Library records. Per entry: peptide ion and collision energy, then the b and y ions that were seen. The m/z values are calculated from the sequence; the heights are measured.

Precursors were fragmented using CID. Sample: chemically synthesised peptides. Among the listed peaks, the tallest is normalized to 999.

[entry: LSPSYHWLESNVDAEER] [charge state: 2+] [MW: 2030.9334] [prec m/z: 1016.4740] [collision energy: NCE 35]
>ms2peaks
ion 298.176: 7 b3,
ion 304.162: 38 y2,
ion 385.208: 11 b4,
ion 433.204: 38 y3,
ion 460.209: 21 y8++,
ion 492.751: 13 b8++,
ion 504.241: 190 y4,
ion 581.273: 4 y10++,
ion 619.268: 89 y5,
ion 657.809: 47 b11++,
ion 674.312: 17 y11++,
ion 685.330: 130 b6,
ion 707.344: 61 b12++,
ion 718.337: 51 y6,
ion 742.842: 157 y12++,
ion 800.376: 38 b14++,
ion 824.374: 89 y13++,
ion 832.380: 249 y7,
ion 864.897: 32 b15++,
ion 867.890: 75 y14++,
ion 871.410: 172 b7,
ion 916.416: 999 y15++,
ion 919.412: 321 y8,
ion 929.418: 50 b16++,
ion 959.932: 155 y16++,
ion 984.494: 463 b8,
ion 1048.454: 267 y9,
ion 1113.536: 308 b9,
ion 1161.538: 442 y10,
ion 1200.568: 75 b10,
ion 1314.611: 17 b11,
ion 1347.618: 607 y11,
ion 1413.680: 84 b12,
ion 1484.676: 246 y12,
ion 1528.707: 147 b13,
ion 1599.744: 30 b14,
ion 1647.740: 18 y13,
ion 1728.786: 37 b15,
ion 1734.772: 6 y14,
ion 1831.825: 3 y15,
ion 1857.829: 25 b16

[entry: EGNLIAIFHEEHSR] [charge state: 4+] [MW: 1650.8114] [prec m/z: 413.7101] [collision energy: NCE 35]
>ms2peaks
ion 175.119: 1 y1,
ion 187.071: 1 b2,
ion 200.109: 4 y3++,
ion 262.151: 4 y2,
ion 264.630: 12 y4++,
ion 265.456: 3 y6+++,
ion 301.114: 11 b3,
ion 314.479: 18 y7+++,
ion 329.151: 2 y5++,
ion 352.174: 122 y8+++,
ion 375.853: 999 y9+++,
ion 397.681: 62 y6++,
ion 399.210: 8 y3,
ion 414.198: 1 b4,
ion 464.230: 26 b12+++,
ion 471.215: 99 y7++,
ion 493.241: 7 b13+++,
ion 508.264: 5 y13+++,
ion 527.757: 307 y8++,
ion 528.253: 307 y4,
ion 563.275: 286 y9++,
ion 598.320: 4 b6,
ion 619.817: 6 y10++,
ion 627.312: 1 b11++,
ion 657.295: 6 y5,
ion 676.359: 1 y11++,
ion 711.404: 2 b7,
ion 794.354: 2 y6,
ion 941.422: 1 y7

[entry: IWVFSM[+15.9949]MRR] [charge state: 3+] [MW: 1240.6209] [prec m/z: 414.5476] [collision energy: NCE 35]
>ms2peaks
ion 166.114: 1 y2++,
ion 175.119: 12 y1,
ion 300.171: 170 b2,
ion 305.152: 2 y4++,
ion 331.220: 6 y2,
ion 348.668: 24 y5++,
ion 399.239: 39 b3,
ion 422.202: 58 y6++,
ion 471.736: 999 y7++,
ion 534.262: 8 b8++,
ion 546.307: 2 b4,
ion 564.776: 254 y8++,
ion 609.296: 1 y4,
ion 696.328: 5 y5,
ion 942.465: 1 y7